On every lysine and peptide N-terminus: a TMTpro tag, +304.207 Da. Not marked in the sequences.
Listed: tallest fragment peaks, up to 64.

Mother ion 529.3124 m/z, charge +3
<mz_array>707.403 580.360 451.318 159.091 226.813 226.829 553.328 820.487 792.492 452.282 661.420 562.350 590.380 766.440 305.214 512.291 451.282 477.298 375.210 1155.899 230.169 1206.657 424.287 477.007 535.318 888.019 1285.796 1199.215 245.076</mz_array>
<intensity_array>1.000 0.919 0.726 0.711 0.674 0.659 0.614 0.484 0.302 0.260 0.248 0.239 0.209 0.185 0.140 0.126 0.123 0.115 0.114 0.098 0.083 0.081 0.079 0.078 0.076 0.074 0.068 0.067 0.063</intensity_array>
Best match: FTPGLWEK
Certainty: confident, 99%
Next best: none close
Molecular formula: C64[13C]14H118N12[15N]4O18
Explained intensity: 68%
Backbone bonds with an ion: 6 of 7
Observed mass: 1584.915 Da
Peak annotations:
- y1, 451.318
- y2, 580.360
- y3, 766.440
- b1, 452.282
- b2, 553.328
- b4, 707.403
- b5, 820.487
- y2-H2O, 562.350
- y3-NH3²⁺, 375.210
- b2-H2O, 535.318
- a1, 424.287
- a5, 792.492
- immonium W, 159.091
- cleaved tag, 305.214

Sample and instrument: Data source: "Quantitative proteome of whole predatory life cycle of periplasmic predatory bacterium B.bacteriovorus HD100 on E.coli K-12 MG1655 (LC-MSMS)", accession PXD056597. Organism(s): Bdellovibrio bacteriovorus HD100. Protease used: trypsin. Acquired on Orbitrap Fusion Lumos.